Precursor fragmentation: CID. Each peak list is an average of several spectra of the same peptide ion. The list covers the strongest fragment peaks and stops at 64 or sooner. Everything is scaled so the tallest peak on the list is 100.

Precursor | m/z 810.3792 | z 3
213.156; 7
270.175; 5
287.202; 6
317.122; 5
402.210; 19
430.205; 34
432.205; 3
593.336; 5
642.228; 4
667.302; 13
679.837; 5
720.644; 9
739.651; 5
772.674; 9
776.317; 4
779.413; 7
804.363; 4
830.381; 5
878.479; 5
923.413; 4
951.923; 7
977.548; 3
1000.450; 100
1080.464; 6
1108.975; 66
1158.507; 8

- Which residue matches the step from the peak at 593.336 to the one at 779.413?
  That is a gap of 186.077, so it matches tryptophan (W) (residue mass 186.079).

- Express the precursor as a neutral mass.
  2428.116 Da; that is (m/z − 1.00728) times 3.

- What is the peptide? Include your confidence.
  IVGC[+57.0215]PGGEGEDEHDVVWFWLK (confident, 99%)

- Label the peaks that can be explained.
  213.156 -> b2 | 270.175 -> b3 | 317.122 -> internal-VGC[+57.0215] | 402.210 -> a4 | 430.205 -> b4 | 593.336 -> y4 | 679.837 -> y10 2+ | 720.644 -> y18 3+ | 739.651 -> y19 3+ | 772.674 -> y20 3+ | 776.317 -> b15 2+ | 779.413 -> y5 | 804.363 -> p-H2O 3+ | 830.381 -> y13 2+ | 878.479 -> y6 | 923.413 -> y15 2+ | 951.923 -> y16 2+ | 977.548 -> y7 | 1000.450 -> y17 2+ | 1080.464 -> y18 2+ | 1108.975 -> y19 2+ | 1158.507 -> y20 2+